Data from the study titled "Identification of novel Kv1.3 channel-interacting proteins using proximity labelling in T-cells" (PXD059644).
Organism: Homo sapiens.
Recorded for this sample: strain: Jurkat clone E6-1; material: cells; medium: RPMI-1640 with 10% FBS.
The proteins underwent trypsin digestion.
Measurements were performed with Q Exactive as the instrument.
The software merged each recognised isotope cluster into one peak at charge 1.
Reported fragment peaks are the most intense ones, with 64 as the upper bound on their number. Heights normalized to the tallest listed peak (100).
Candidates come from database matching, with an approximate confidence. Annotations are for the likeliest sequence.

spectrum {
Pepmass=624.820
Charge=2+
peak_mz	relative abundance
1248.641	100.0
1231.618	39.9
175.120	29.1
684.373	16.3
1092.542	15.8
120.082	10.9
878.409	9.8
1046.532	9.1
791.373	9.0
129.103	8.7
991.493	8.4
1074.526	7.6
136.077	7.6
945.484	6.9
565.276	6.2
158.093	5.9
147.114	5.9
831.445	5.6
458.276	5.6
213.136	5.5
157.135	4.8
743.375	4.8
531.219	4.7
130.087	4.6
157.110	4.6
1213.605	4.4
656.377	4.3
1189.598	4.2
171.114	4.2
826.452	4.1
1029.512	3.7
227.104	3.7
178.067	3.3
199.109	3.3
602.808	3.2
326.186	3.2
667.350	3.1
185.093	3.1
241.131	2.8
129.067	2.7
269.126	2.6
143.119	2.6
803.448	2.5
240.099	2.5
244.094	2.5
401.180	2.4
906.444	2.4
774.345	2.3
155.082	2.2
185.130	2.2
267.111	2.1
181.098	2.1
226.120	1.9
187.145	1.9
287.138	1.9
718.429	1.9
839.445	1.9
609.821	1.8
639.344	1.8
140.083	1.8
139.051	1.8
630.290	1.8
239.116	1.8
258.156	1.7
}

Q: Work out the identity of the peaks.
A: 120.082 = imm. F, 157.110 = y1-H2O, 158.093 = y1-NH3, 175.120 = y1, 241.131 = b2-NH3, 258.156 = b2, 287.138 = y2-NH3, 401.180 = y3-NH3, 458.276 = b4, 565.276 = y4, 656.377 = a6, 667.350 = b6-NH3, 684.373 = b6, 774.345 = y6-NH3, 791.373 = y6, 803.448 = a7, 831.445 = b7, 878.409 = y7, 945.484 = b8, 991.493 = y8, 1046.532 = a9, 1074.526 = b9, 1092.542 = y9, 1248.641 = precursor

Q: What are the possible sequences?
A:
1) RTLSPEFNER 99%

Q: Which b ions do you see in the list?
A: b2, b4, b6, b7, b8 and b9.